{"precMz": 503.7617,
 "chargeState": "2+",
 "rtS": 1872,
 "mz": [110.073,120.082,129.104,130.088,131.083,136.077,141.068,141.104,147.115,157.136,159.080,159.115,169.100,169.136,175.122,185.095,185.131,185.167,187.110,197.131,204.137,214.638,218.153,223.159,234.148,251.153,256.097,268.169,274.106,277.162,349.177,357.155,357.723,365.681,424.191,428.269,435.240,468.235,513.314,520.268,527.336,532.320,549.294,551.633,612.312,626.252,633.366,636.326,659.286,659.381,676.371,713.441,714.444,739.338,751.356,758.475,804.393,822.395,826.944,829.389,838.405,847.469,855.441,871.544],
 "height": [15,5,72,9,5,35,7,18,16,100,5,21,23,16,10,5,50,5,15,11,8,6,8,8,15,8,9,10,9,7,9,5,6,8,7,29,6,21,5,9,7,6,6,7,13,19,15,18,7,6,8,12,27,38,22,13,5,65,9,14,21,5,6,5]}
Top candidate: ALADSSLN(deam)SK
Match probability: 99%
Modified residues: deamidation on N8
Formula: C41H71N11O18
Explained intensity: 40%
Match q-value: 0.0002
From protein: dextransucrase (KIJ07_01180, A0ABS7V231)
Protein positions: 869-878
Organism: Leuconostoc gelidum
Residues the ladder does not order: A1-L2, S6-L7
What each peak is: y1-H2O 129.104 | y1-NH3 130.088 | y1 147.115 | a2 157.136 | b2 185.131 | y2 234.148 | int ADS-H2O 256.097 | int ADS 274.106 | y3 349.177 | y5 549.294 | y6 636.326 | y7 751.356 | y8 822.395

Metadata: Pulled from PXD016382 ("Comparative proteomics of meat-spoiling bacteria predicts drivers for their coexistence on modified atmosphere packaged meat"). Recorded for this sample: material: bacterial cells; medium: meat simulation medium; time: exponential growth phase. The protease used was trypsin. Fragment spectra were generated by HCD and measured on Q Exactive HF-X.